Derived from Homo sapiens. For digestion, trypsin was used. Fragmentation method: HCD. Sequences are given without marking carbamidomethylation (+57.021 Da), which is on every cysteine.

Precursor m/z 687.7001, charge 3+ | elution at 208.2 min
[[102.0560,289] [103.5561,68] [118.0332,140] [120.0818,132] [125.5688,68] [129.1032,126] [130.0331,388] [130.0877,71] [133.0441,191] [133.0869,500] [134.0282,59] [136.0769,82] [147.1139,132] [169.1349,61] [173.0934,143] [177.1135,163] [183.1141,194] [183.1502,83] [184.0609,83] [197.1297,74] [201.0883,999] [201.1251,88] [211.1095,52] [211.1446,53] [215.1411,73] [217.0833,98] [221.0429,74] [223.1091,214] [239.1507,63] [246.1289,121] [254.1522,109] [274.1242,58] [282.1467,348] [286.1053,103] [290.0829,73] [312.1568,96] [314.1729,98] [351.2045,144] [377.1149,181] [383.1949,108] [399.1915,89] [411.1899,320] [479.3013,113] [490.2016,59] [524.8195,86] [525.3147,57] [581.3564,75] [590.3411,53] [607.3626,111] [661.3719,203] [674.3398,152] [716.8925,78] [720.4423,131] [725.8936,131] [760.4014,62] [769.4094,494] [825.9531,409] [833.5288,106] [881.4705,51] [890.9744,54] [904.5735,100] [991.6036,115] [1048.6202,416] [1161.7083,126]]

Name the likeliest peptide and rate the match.
(pyro)-QVAELSECIGSALIQKGFK
Confidence in the match: 0.99

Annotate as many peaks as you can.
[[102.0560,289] [Imm-E] [103.5561,68] [none] [118.0332,140] [none] [120.0818,132] [Imm-F] [125.5688,68] [none] [129.1032,126] [y1-H2O] [130.0331,388] [none] [130.0877,71] [y1-NH3] [133.0441,191] [Imm-C(cam)] [133.0869,500] [none] [134.0282,59] [none] [136.0769,82] [none] [147.1139,132] [y1] [169.1349,61] [none] [173.0934,143] [int. AE-CO] [177.1135,163] [none] [183.1141,194] [a2] [183.1502,83] [none] [184.0609,83] [none] [197.1297,74] [none] [201.0883,999] [int. AE] [201.1251,88] [int. LS] [211.1095,52] [b2] [211.1446,53] [none] [215.1411,73] [none] [217.0833,98] [int. SE] [221.0429,74] [none] [223.1091,214] [none] [239.1507,63] [none] [246.1289,121] [int. CI-CO] [254.1522,109] [a3] [274.1242,58] [int. CI] [282.1467,348] [b3] [286.1053,103] [none] [290.0829,73] [int. EC] [312.1568,96] [none] [314.1729,98] [int. AEL] [351.2045,144] [y3] [377.1149,181] [int. SEC] [383.1949,108] [a4] [399.1915,89] [none] [411.1899,320] [b4] [479.3013,113] [y4] [490.2016,59] [int. LSEC] [524.8195,86] [y10 2+] [525.3147,57] [none] [581.3564,75] [y11 2+] [590.3411,53] [none] [607.3626,111] [y5] [661.3719,203] [y12 2+] [674.3398,152] [none] [716.8925,78] [y13-H2O 2+] [720.4423,131] [y6] [725.8936,131] [y13 2+] [760.4014,62] [y14-H2O 2+] [769.4094,494] [y14 2+] [825.9531,409] [y15 2+] [833.5288,106] [y7] [881.4705,51] [y16-H2O 2+] [890.9744,54] [none] [904.5735,100] [y8] [991.6036,115] [y9] [1048.6202,416] [y10] [1161.7083,126] [y11]]

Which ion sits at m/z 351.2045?
The ion observed at m/z 351.2045 is y3. It represents the last 3 residues (GFK), charge 1+.

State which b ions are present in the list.
b2, b3 and b4.